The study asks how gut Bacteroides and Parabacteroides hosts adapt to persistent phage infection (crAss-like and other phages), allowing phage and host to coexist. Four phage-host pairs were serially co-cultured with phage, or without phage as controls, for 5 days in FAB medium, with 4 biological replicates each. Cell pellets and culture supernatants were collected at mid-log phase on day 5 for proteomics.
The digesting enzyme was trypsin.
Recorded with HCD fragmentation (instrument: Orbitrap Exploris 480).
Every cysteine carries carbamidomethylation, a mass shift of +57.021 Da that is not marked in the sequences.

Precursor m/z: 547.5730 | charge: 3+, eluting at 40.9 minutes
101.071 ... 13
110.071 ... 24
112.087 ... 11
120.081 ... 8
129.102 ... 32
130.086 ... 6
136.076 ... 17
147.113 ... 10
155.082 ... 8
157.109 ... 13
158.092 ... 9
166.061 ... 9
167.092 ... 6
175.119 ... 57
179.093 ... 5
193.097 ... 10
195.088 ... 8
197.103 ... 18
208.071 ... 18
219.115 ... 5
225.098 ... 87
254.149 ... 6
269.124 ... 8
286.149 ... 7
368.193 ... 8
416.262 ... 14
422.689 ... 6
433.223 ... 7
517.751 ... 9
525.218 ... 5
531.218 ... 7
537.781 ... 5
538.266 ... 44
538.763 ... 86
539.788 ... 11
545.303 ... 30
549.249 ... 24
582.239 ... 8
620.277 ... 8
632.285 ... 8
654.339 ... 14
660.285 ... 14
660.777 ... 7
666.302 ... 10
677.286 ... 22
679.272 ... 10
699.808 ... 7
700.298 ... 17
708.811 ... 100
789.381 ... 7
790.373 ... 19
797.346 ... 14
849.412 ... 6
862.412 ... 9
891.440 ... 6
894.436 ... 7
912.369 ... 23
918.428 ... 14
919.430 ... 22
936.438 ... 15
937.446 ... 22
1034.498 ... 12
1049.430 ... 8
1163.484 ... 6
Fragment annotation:
* 175.119 = y1 +R
* 666.302 = y5
* 797.346 = y6 +M
* 912.369 = y7 +D
* 1049.430 = y8 +H
* 525.218 = y8^2
* 582.239 = y9^2 +N
* 660.285 = y11^2 +GV
* 708.811 = y12^2 +P
* 225.098 = b2 +SH
* 422.689 = b8^2
* 157.109 = y1-H2O
* 158.092 = y1-NH3
* 699.808 = y12-H2O^2
* 700.298 = y12-NH3^2
* 197.103 = a2
* 254.149 = int PGV
* 368.193 = int PGVN
* 620.277 = int PGVNHD
* 110.071 = immonium H
* 112.087 = immonium R-NH3
Proposed peptides:
1. SHPGVNHDMTCMVR - 99%
PTMs: only the fixed ones
Elemental formula: C65H105N23O21S3
Matched intensity: 42%
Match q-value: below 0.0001
Likely co-fragmented peptide: RFEDELQR/2 at m/z 546.77, with y3 416.262, y4 545.303, b5 677.286, b6 790.373, b7 918.428, y7 936.438